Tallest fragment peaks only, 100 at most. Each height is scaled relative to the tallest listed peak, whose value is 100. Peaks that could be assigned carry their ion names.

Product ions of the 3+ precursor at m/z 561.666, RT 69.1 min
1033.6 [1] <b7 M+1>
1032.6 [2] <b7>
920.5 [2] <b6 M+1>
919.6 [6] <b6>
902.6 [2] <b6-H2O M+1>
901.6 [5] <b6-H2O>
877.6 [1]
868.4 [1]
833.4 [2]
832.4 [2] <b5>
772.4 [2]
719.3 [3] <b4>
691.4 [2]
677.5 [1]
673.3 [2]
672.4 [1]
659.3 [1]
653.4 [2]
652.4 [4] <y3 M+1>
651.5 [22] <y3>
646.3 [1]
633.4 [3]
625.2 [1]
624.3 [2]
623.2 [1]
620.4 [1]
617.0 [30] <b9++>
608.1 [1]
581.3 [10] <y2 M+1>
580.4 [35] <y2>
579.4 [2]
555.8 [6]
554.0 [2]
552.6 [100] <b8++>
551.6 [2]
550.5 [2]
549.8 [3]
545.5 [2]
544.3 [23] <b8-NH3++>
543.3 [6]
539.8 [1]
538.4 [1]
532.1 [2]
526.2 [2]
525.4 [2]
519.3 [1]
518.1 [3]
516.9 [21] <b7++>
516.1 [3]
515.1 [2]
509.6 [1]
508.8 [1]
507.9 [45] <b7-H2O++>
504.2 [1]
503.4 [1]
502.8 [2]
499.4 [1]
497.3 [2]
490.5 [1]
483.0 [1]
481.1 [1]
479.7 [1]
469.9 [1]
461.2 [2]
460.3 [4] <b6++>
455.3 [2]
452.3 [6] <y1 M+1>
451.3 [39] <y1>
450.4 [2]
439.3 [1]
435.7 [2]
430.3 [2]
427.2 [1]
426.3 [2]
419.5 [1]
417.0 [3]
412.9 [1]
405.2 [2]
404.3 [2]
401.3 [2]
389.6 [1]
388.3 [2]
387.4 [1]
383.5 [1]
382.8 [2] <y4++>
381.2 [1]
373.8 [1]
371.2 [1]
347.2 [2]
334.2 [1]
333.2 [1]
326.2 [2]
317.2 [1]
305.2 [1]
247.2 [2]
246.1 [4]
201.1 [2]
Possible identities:
- [TMTpro]-LEGDLSLAEK[TMTpro]: 0.99
PTMs: a TMTpro tag on the N-terminus and a TMTpro tag on K10; Theoretical neutral mass: 1681.9747 Da; Cleavages seen: 6 of 9; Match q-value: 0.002; Taxon: Homo sapiens; Measured neutral mass: 1681.976 Da; Order taken from the database: L1-D4

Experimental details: The sample originates from Homo sapiens. Recorded for this sample: strain: neuroblastoma cell line expressing inducible ALK-BirA*; material: cells; extract: streptavidin pull-down of biotinylated proteins. The digest was prepared with trypsin. MS instrument: Orbitrap Fusion Lumos | fragmentation: CID. Expect fragment mass errors of up to 0.5 m/z.